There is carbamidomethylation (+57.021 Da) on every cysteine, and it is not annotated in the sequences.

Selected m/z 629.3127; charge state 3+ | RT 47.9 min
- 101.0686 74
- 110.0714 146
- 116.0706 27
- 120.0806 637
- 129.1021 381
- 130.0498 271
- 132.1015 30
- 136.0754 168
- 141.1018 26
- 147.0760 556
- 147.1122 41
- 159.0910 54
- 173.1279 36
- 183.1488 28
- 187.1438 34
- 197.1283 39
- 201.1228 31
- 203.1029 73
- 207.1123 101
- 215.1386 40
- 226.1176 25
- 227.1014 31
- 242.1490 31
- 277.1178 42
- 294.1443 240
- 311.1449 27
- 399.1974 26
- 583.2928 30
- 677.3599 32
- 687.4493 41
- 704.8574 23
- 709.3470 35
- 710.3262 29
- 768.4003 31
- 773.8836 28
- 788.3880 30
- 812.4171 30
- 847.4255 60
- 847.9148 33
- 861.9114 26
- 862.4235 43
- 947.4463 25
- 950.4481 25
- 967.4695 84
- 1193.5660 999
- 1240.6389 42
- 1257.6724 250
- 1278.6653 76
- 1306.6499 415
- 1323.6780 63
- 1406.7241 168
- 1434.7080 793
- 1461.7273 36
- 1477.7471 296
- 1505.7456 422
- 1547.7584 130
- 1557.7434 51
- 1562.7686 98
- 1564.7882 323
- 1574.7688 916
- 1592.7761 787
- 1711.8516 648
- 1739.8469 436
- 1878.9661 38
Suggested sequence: RRFGSEFSPELQASFQ
Estimated probability: 90%
Molecular formula: C84H124N24O26 | Calculated mass: 1884.9119 Da | Precursor error: +2.3 ppm | Explained intensity: 75% | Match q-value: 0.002 | Order taken from the database: R1-S8, P9-E10
Identified fragments: imm. F at 120.0806 | y(1)-NH3+ at 130.0498 | y(1)+ at 147.0760 | internal PE at 227.1014 | internal LQ at 242.1490 | y(2)-NH3+ at 277.1178 | y(2)+ at 294.1443 | b(12)-NH3++ at 709.3470 | b(15)-NH3++ at 861.9114 | b(7)-H2O+ at 862.4235 | b(8)-NH3+ at 950.4481 | b(8)+ at 967.4695 | b(10)+ at 1193.5660 | b(11)+ at 1306.6499 | b(12)+ at 1434.7080 | a(13)+ at 1477.7471 | b(13)+ at 1505.7456 | a(14)+ at 1564.7882 | b(14)-H2O+ at 1574.7688 | b(14)+ at 1592.7761 | a(15)+ at 1711.8516 | b(15)+ at 1739.8469

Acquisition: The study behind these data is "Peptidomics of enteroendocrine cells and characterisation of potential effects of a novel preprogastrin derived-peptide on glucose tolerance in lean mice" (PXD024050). The sample was obtained from Mus musculus. These are peptides measured without any protease digest. Acquisition instrument: Q Exactive.